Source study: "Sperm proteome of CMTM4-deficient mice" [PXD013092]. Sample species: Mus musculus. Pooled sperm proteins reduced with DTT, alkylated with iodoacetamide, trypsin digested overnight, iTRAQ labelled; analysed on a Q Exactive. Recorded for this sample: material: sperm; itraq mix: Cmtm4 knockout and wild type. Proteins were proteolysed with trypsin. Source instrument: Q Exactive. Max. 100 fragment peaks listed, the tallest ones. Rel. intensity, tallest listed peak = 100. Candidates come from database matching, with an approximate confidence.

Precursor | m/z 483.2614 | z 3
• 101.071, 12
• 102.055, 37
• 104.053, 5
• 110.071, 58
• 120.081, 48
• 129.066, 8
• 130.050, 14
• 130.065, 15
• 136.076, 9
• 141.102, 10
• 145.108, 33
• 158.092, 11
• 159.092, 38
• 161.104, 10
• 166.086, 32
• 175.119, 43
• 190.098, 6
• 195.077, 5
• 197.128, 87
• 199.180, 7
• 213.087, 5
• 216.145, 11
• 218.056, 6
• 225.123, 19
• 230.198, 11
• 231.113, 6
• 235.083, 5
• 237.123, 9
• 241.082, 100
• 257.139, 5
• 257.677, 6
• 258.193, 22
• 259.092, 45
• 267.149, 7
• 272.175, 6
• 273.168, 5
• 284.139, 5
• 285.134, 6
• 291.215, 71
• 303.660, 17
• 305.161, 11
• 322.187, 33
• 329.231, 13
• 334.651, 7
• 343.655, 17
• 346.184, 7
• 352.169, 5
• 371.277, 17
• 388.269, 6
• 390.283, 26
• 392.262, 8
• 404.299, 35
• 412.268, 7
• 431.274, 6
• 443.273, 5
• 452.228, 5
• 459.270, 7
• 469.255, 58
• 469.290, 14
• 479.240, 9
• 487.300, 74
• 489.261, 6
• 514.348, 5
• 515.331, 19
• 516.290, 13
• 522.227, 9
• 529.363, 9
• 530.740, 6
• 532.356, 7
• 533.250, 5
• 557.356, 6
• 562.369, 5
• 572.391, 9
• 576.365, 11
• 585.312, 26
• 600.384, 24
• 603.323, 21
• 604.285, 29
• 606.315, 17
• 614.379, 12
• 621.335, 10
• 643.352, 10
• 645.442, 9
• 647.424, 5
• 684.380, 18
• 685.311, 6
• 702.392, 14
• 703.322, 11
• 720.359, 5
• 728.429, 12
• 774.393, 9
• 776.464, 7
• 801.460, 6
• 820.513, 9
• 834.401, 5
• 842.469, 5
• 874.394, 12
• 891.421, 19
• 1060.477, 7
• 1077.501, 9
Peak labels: 469.255 is y3 | 110.071 is imm(H) | 120.081 is imm(F) | 175.119 is y1 | 159.092 is imm(W) | 145.108 is intact tag | 322.187 is y2 | 258.193 is b1 | 891.421 is y7 | 606.315 is y4 | 303.660 is y4^2+ | 371.277 is b2 | 614.379 is b4 | 874.394 is y7-NH3 | 305.161 is y2-NH3 | 158.092 is y1-NH3 | 230.198 is a1 | 1077.501 is y8 | 529.363 is a3 | 1060.477 is y8-NH3 | 557.356 is b3 | 530.740 is y8-NH3^2+ | 842.469 is b6 | 352.169 is y5-NH3^2+ | 452.228 is y3-NH3 | 720.359 is y5 | 834.401 is y6
Peptide matches:
1. [iTRAQ4plex]-ILWGNNHFFR (0.99)
Modified residues: an iTRAQ 4-plex tag on the N-terminus
Formula: C67[13C]3H98N19[15N]O14
Share of listed intensity explained: 32%
Bond coverage: 9 of 9
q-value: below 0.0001
Observed mass: 1446.762 Da